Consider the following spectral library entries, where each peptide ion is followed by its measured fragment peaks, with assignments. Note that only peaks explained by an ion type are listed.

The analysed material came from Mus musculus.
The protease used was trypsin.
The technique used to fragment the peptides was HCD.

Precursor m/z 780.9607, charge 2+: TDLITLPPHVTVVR
110.072 : 36 <immonium H>
173.129 : 6 <internal VT-CO>
175.119 : 15 <y1>
187.144 : 6 <internal IT-CO>
197.129 : 8 <internal IT-H2O>
201.123 : 11 <internal VT>
215.139 : 9 <internal IT>
217.082 : 16 <b2>
229.118 : 8 <internal DL>
330.166 : 30 <b3>
452.772 : 21 <y8^2>
526.289 : 15 <b5-H2O>
544.299 : 7 <b5>
807.487 : 10 <y7>
887.516 : 7 <y8-NH3>
904.537 : 100 <y8>
1017.623 : 11 <y9>
1118.671 : 29 <y10>
Match confidence: 99%

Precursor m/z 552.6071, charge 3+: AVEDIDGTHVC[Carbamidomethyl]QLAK
129.103 : 37 <y1-H2O>
130.087 : 19 <y1-NH3>
143.118 : 100 <a2>
147.113 : 25 <y1>
171.113 : 32 <b2>
201.124 : 22 <y2-NH3>
218.150 : 15 <y2>
227.066 : 10 <internal ED-H2O>
229.118 : 10 <internal VE>
239.115 : 6 <internal TH>
245.077 : 13 <internal ED>
428.230 : 11 <y7^2>
507.264 : 11 <y9^2>
564.777 : 13 <y10^2>
619.325 : 14 <y5>
621.325 : 7 <y11^2>
678.829 : 6 <y12^2>
718.394 : 13 <y6>
734.349 : 8 <y13-H2O^2>
743.351 : 7 <y13^2>
855.453 : 12 <y7>
1013.522 : 7 <y9>
1128.546 : 9 <y10>
Match confidence: 99%

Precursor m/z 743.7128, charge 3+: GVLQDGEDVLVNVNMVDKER
157.097 : 33 <b2>
175.119 : 32 <y1>
185.165 : 24 <internal VL-CO>
187.072 : 26 <internal GE>
213.160 : 22 <internal VL>
242.150 : 37 <internal LQ>
244.093 : 14 <internal QD>
258.145 : 13 <internal KE>
270.182 : 21 <b3>
302.098 : 30 <internal DGE>
357.177 : 29 <internal LQD>
417.126 : 24 <internal DGED>
432.257 : 41 <y3>
547.285 : 18 <y4>
602.311 : 16 <y10^2>
646.352 : 16 <y5>
658.854 : 21 <y11^2>
777.393 : 19 <y6>
858.931 : 13 <y15^2>
891.435 : 59 <y7>
916.450 : 22 <y16^2>
971.465 : 14 <y17-H2O^2>
990.504 : 28 <y8>
1087.519 : 22 <y9-NH3>
1104.548 : 100 <y9>
1203.617 : 70 <y10>
1316.701 : 48 <y11>
Match confidence: 99%